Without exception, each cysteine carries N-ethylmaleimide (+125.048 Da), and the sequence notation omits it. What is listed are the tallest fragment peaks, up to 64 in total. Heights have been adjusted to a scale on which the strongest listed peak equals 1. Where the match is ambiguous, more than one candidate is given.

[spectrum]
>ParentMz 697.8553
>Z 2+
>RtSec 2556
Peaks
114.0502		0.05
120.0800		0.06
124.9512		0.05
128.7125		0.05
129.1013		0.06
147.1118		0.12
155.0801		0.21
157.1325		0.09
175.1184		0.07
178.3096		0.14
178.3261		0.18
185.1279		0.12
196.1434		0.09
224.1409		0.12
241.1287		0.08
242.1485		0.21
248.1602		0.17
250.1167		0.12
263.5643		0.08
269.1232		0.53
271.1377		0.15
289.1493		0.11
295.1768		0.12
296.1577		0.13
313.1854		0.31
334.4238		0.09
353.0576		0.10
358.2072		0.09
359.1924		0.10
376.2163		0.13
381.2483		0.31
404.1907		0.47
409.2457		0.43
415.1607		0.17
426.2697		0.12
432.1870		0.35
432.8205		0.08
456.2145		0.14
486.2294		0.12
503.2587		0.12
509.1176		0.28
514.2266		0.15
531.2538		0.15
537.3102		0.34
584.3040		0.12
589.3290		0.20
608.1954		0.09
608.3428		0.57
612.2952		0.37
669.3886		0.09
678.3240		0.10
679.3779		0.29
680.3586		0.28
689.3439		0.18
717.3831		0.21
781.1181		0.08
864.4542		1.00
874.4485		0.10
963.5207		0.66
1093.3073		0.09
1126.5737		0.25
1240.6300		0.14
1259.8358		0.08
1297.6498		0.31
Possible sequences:
  PGNYVFQNVQTK | 0.99
PTMs: none | Theoretical neutral mass: 1393.6990 Da | Precursor mass error: -2.1 ppm | Matched intensity: 51% | Bonds covered: 10 of 11 | Measured neutral mass: 1393.696 Da | Residues whose order the peaks leave open: N8-V9
Peak assignments:
864.4542 → y7
963.5207 → y8
269.1232 → b3
404.1907 → a4
612.2952 → y10-NH3 2+
432.1870 → b4
1297.6498 → y11
1126.5737 → y9
155.0801 → b2
717.3831 → y6
589.3290 → y5
689.3439 → precursor-NH3 2+
415.1607 → b4-NH3
248.1602 → y2
514.2266 → b5-NH3
531.2538 → b5
1240.6300 → y10
376.2163 → y3
503.2587 → a5
147.1118 → y1
678.3240 → b6
359.1924 → y6 2+
358.2072 → y3-H2O
241.1287 → a3
129.1013 → y1-H2O
120.0800 → imm(F)

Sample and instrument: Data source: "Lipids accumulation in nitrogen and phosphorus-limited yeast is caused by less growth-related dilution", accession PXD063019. The study's record names Yarrowia lipolytica and Rhodotorula toruloides. Proteolysis was carried out with trypsin. Frag. method: HCD.